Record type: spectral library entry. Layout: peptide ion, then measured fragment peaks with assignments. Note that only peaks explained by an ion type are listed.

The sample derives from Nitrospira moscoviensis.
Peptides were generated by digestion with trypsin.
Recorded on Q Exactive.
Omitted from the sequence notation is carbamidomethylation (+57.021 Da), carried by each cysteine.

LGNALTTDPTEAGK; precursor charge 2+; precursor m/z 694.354
    129.102 (67) y1-H2O
    147.112 (52) y1
    158.092 (107) internal NA-CO
    171.112 (160) b2
    172.071 (113) internal GN
    185.127 (63) internal AL
    186.087 (125) internal NA
    187.143 (39) internal LT-CO
    197.128 (39) internal LT-H2O
    199.106 (49) internal PT
    204.133 (125) y2
    215.139 (51) internal LT
    243.108 (292) internal GNA
    275.170 (256) y3
    285.154 (492) b3
    299.170 (59) internal NAL
    310.139 (57) internal PTE-H2O
    328.151 (82) internal PTE
    328.197 (236) a4
    339.164 (119) b4-NH3
    356.191 (359) b4
    386.201 (51) y4-H2O
    399.186 (116) internal PTEA
    404.212 (108) y4
    505.260 (46) y5
    584.302 (85) y6-H2O
    602.312 (1000) y6
    717.336 (135) y7
    818.384 (202) y8
    919.431 (509) y9
    1014.501 (45) y10-H2O
    1032.513 (221) y10
    1103.549 (55) y11
ID confidence: almost certain

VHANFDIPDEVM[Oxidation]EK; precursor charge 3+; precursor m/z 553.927
    120.081 (879) F immonium
    129.102 (948) y1-H2O
    130.086 (503) y1-NH3
    147.112 (1000) y1
    237.134 (717) b2
    423.185 (404) y3
    432.194 (576) y7²⁺
    569.283 (394) b5
    684.308 (961) b6
    766.326 (379) y6
    799.379 (488) y7-CH4SO
    863.376 (625) y7
ID confidence: almost certain

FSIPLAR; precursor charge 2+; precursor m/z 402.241
    70.065 (126) P immonium
    86.097 (1000) L/I immonium
    120.080 (539) F immonium
    158.091 (21) y1-NH3
    175.118 (204) y1
    183.148 (64) internal IP-CO
    207.111 (130) a2
    211.144 (58) internal IP
    217.096 (68) b2-H2O
    228.649 (151) y4²⁺
    229.128 (30) y2-NH3
    235.106 (126) b2
    246.154 (39) y2
    282.180 (22) internal PLA
    359.240 (50) y3
    439.266 (58) y4-NH3
    456.290 (577) y4
    569.372 (87) y5
    656.404 (70) y6
ID confidence: almost certain

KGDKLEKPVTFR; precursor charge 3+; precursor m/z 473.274
    158.091 (38) y1-NH3
    169.133 (278) internal PV-CO
    175.118 (168) y1
    197.128 (82) internal PV
    283.139 (73) b3-H2O
    284.122 (39) b3-NH3
    298.175 (37) internal PVT
    301.149 (90) b3
    310.180 (341) y5²⁺
    391.722 (84) b7-NH3²⁺
    400.234 (47) b7²⁺
    412.221 (40) b4-NH3
    414.235 (116) internal GDKL
    423.232 (403) y3
    429.243 (99) b4
    467.597 (64) prec-NH3³⁺
    522.302 (274) y4
    524.315 (75) b5-H2O
    559.337 (37) y9²⁺
    559.838 (49) y9²⁺ iso1
    601.341 (34) y5-H2O
    602.327 (45) y5-NH3
    619.353 (1000) y5
    636.855 (35) y11-NH3²⁺
    645.359 (85) y11²⁺
    653.356 (38) b6-H2O
    654.343 (58) b6-NH3
    671.373 (132) b6
    747.450 (126) y6
    799.455 (39) b7
    876.495 (106) y7
    989.558 (63) y8
ID confidence: almost certain